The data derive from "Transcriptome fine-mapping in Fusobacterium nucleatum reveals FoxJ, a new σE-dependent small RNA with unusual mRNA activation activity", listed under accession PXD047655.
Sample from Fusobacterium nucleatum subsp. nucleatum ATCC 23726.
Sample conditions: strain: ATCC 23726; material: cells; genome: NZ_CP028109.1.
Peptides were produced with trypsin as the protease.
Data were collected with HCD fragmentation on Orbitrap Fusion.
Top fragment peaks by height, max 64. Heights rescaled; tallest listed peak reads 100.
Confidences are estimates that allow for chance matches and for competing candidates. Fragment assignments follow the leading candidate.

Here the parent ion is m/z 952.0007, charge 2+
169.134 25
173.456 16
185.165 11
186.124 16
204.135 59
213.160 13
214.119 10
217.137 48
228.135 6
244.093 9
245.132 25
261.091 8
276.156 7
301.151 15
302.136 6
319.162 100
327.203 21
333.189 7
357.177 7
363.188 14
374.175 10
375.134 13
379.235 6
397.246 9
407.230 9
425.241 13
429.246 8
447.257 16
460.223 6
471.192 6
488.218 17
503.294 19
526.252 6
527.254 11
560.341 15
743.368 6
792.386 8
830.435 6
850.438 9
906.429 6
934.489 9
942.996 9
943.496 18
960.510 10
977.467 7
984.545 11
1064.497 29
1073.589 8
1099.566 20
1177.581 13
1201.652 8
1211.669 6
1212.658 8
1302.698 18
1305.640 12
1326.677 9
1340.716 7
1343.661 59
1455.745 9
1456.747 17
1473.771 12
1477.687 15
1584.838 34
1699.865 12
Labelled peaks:
204.135 y2 +GK
319.162 y3 +N[+0.9840]
447.257 y4 +K
560.341 y5 +I
960.510 y8 +RED
1073.589 y9 +I
1201.652 y10 +Q
1302.698 y11 +T
245.132 b2 +IM
374.175 b3 +E
488.218 b4 +N
943.496 b8
1343.661 b11 +RED
1456.747 b12 +I
1584.838 b13 +K
1699.865 b14 +N[+0.9840]
850.438 b14^2
186.124 y2-18
301.151 y3-18
302.136 y3-17
429.246 y4-18
471.192 b4-17
217.137 a2
460.223 a4
942.996 precursor-18^2
228.135 NL internal
244.093 EN internal
261.091 ME internal
357.177 ENL internal
375.134 MEN internal
Best candidate: IMENLTQIREDIKN[+0.9840]GK, probability 0.99
Mods: deamidation on N14 | Molecular formula: C80H139N23O28S | Calculated mass: 1901.9881 Da | Intensity explained: 60% | Cleavages seen: 11 of 15 | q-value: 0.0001 | Protein: Bacterial extracellular solute-binding protein, family 7 (HMPREF0397_0438, D5RB53) | Position in protein: 332-347 | Protein's organism: Fusobacterium nucleatum | Measured neutral mass: 1901.987 Da